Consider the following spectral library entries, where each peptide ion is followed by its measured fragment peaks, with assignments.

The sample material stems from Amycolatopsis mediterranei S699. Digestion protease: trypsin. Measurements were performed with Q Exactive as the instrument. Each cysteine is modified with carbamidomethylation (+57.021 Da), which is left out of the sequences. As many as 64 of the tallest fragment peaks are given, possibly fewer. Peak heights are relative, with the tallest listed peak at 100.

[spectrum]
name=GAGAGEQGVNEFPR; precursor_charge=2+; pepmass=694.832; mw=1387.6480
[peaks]
(101.071, 28) [a2]
(127.086, 7)
(129.066, 28) [b2]
(129.102, 8)
(141.065, 10)
(155.081, 15)
(175.119, 16) [y1]
(178.053, 6)
(186.087, 74) [b3]
(187.071, 27)
(187.144, 11)
(210.024, 7)
(212.103, 16)
(229.129, 37) [a4]
(243.109, 8)
(244.092, 6)
(255.145, 9) [y2-NH3]
(257.123, 19) [b4]
(269.124, 8)
(272.171, 51) [y2]
(286.150, 10)
(297.119, 9) [GEQ-H2O internal]
(315.127, 15) [GEQ internal]
(316.134, 8)
(323.135, 6)
(341.146, 6)
(368.156, 7)
(415.194, 7) [a6]
(419.239, 27) [y3]
(425.176, 17) [b6-H2O]
(426.179, 17)
(443.187, 7) [b6]
(465.736, 10)
(548.280, 8) [y4]
(549.288, 11)
(662.325, 30) [y5]
(663.328, 46)
(686.823, 12)
(761.387, 7) [y6]
(762.392, 13)
(763.402, 14)
(802.370, 6)
(818.413, 38) [y7]
(819.417, 80)
(820.419, 87)
(829.414, 17)
(830.420, 25)
(929.445, 9) [y8-NH3]
(930.458, 18)
(931.451, 24)
(936.461, 6)
(946.473, 14) [y8]
(947.477, 43)
(948.480, 66)
(949.471, 13)
(1076.512, 11)
(1077.519, 29)
(1116.518, 8)
(1117.505, 8)
(1132.524, 7) [y10]
(1133.541, 35)
(1134.543, 100)
(1205.570, 7)
(1262.616, 13)
Reliability: 99%

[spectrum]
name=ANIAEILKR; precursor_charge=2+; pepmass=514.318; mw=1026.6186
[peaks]
(72.081, 34)
(74.060, 5)
(84.045, 9) [imm(E-H2O)]
(84.081, 6) [imm(K-NH3)]
(86.097, 100) [imm(L/I)]
(87.055, 5) [imm(N)]
(88.039, 6)
(101.071, 8)
(115.050, 5)
(120.081, 4)
(129.102, 17)
(136.075, 7)
(141.066, 10)
(157.133, 23)
(158.092, 7) [a2]
(159.076, 7)
(169.060, 6) [b2-NH3]
(175.119, 40) [y1]
(184.107, 15)
(185.128, 9)
(185.164, 7)
(186.087, 30) [b2]
(202.081, 4)
(208.142, 5)
(213.159, 6)
(230.076, 5)
(254.149, 8)
(256.092, 37)
(266.113, 16)
(271.176, 6) [a3]
(288.202, 12)
(294.107, 8)
(299.170, 6) [b3]
(304.160, 23)
(327.166, 14)
(355.159, 9)
(372.186, 5)
(390.254, 4)
(421.771, 5) [y7++]
(433.202, 19)
(474.281, 26)
(482.257, 6)
(504.240, 26)
(529.381, 8) [y4]
(545.318, 60)
(565.369, 8)
(619.268, 10)
(642.330, 6)
(655.355, 6)
(656.351, 25)
(658.422, 14) [y5]
(666.419, 7)
(673.377, 41)
(676.289, 10)
(694.411, 26)
(722.392, 18)
(724.389, 4)
(729.462, 26) [y6]
(730.456, 7)
(733.309, 17)
(772.444, 15)
(842.550, 9) [y7]
(870.442, 6)
(887.461, 4)
Reliability: 98%

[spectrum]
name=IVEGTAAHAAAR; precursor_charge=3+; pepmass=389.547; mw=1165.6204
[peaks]
(83.061, 6)
(84.045, 8) [imm(E-H2O)]
(84.081, 10)
(86.097, 100) [imm(L/I)]
(87.056, 8)
(100.076, 24)
(102.055, 8) [imm(E)]
(110.060, 9)
(110.071, 41) [imm(H)]
(127.086, 10)
(129.102, 10)
(145.097, 29) [TA-CO internal]
(154.086, 8)
(155.080, 8) [TA-H2O internal]
(166.061, 8)
(173.092, 15) [TA internal]
(175.119, 25) [y1]
(181.107, 5) [AH-CO internal]
(185.165, 43) [a2]
(197.128, 5)
(201.122, 8) [VE-CO internal]
(207.124, 7)
(209.023, 6)
(209.103, 18) [AH internal]
(212.103, 5)
(213.159, 10) [b2]
(216.097, 6)
(229.118, 6) [VE internal]
(235.119, 22)
(246.156, 6) [y2]
(263.147, 11) [y5++]
(270.108, 5)
(280.140, 5) [AAH internal]
(288.195, 6)
(298.667, 8) [y6++]
(313.150, 5)
(317.191, 8) [y3]
(331.150, 7)
(334.186, 8) [y7++]
(341.144, 7)
(354.531, 5)
(384.708, 5) [y8++]
(391.716, 43)
(396.708, 8)
(410.238, 11)
(413.220, 11) [y9++]
(432.268, 7)
(440.243, 26)
(452.223, 8)
(459.730, 6)
(468.734, 14) [y10-H2O++]
(477.738, 10) [y10++]
(480.235, 5)
(503.300, 14)
(525.289, 28) [y5]
(574.329, 35)
(596.326, 19) [y6]
(602.320, 7)
(645.367, 63)
(662.276, 7)
(667.363, 14) [y7]
(782.425, 14)
(825.432, 10) [y9]
(879.469, 6)
Reliability: 99%

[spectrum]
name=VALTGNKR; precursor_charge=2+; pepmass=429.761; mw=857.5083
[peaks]
(70.066, 14)
(72.081, 100) [imm(V)]
(74.061, 5) [imm(T)]
(84.045, 3)
(84.081, 28) [imm(K-NH3)]
(86.097, 74) [imm(L/I)]
(88.040, 2)
(101.071, 5)
(104.016, 2)
(115.087, 2)
(129.102, 86)
(143.118, 43) [a2]
(147.113, 3)
(157.133, 14)
(158.092, 5) [y1-NH3]
(171.112, 49) [b2]
(173.128, 21)
(175.119, 34) [y1]
(183.150, 3)
(184.108, 5)
(185.128, 5)
(187.145, 3)
(201.123, 7)
(209.092, 19)
(209.500, 6)
(215.138, 6)
(226.118, 44)
(227.100, 3)
(239.175, 3)
(244.129, 34)
(256.165, 8)
(284.197, 3) [b3]
(288.166, 6) [y5++]
(288.667, 11)
(315.203, 5)
(325.186, 17)
(331.208, 7)
(336.204, 6)
(343.197, 29) [ALTG internal]
(344.709, 7) [y6++]
(345.208, 30)
(364.224, 3)
(371.722, 8)
(372.740, 11)
(377.730, 2)
(380.726, 24)
(401.214, 6) [TGNK internal]
(418.242, 32)
(421.747, 3)
(442.265, 5) [b5]
(474.278, 18) [y4]
(475.279, 21)
(499.296, 3)
(517.308, 94)
(532.238, 2)
(575.325, 29) [y5]
(576.326, 55)
(616.376, 79)
(631.320, 6)
(660.363, 10)
(688.404, 11) [y6]
(689.410, 40)
(746.336, 3)
(760.448, 14)
Reliability: 98%

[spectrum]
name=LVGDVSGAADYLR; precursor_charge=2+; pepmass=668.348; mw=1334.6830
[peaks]
(120.081, 4)
(129.102, 4)
(136.076, 13) [imm(Y)]
(157.133, 2)
(158.093, 1) [y1-NH3]
(169.133, 1)
(175.119, 12) [y1]
(185.127, 3)
(185.165, 100) [a2]
(186.087, 4)
(187.107, 6) [VS internal]
(197.128, 1)
(204.134, 4)
(207.712, 5)
(213.159, 36) [b2]
(230.149, 1)
(244.130, 2) [VSG internal]
(267.206, 2)
(270.181, 5) [b3]
(271.179, 2) [y2-NH3]
(272.124, 22) [VGD internal]
(339.203, 3)
(340.188, 1)
(341.145, 2)
(343.197, 7)
(357.215, 3) [a4]
(359.158, 3) [GDVS internal]
(367.197, 1) [b4-H2O]
(371.191, 5) [VGDV internal]
(385.207, 21) [b4]
(402.161, 1)
(430.230, 16)
(439.254, 3)
(451.266, 23) [y3]
(456.283, 6) [a5]
(484.273, 2) [b5]
(501.268, 3)
(510.790, 7)
(565.225, 1)
(566.296, 5) [y4]
(567.329, 1)
(602.311, 4)
(614.853, 3)
(615.356, 5)
(615.858, 23)
(637.328, 11) [y5]
(695.881, 4)
(708.365, 7) [y6]
(745.415, 5)
(749.377, 1)
(765.388, 32) [y7]
(801.956, 1)
(806.403, 7)
(834.412, 1) [y8-H2O]
(835.391, 3) [y8-NH3]
(852.420, 81) [y8]
(866.512, 7)
(877.440, 7)
(951.488, 32) [y9]
(1029.565, 6)
(1066.515, 9) [y10]
(1105.511, 3)
(1123.537, 82) [y11]
(1222.596, 4) [y12]
Reliability: 99%

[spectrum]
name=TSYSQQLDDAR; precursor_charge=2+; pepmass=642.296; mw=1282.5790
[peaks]
(92.017, 2)
(101.071, 8) [imm(Q)]
(110.071, 3)
(116.071, 3)
(129.102, 4)
(136.076, 100) [imm(Y)]
(143.082, 5)
(147.076, 14)
(147.113, 3)
(160.043, 3)
(161.092, 21) [a2]
(169.133, 3)
(171.077, 3) [b2-H2O]
(171.113, 3)
(175.119, 12) [y1]
(178.053, 9)
(182.711, 2)
(189.087, 22) [b2]
(197.129, 9)
(200.141, 2)
(210.025, 22)
(216.099, 8) [SQ internal]
(223.108, 16) [SY-CO internal]
(244.166, 3)
(246.156, 51) [y2]
(251.102, 10) [SY internal]
(334.139, 24) [b3-H2O]
(343.196, 29)
(361.184, 16) [y3]
(414.205, 4) [y7-H2O++]
(421.171, 3) [b4-H2O]
(472.245, 3)
(476.211, 20) [y4]
(539.249, 3) [y9-H2O++]
(548.256, 4) [y9++]
(572.281, 3)
(589.292, 33) [y5]
(633.293, 3) [p-H2O++]
(699.344, 4) [y6-H2O]
(700.335, 8)
(717.354, 39) [y6]
(828.388, 15) [y7-NH3]
(845.409, 28) [y7]
(914.414, 3)
(915.415, 4) [y8-NH3]
(932.444, 78) [y8]
(1095.506, 24) [y9]
(1182.528, 3) [y10]
Reliability: 99%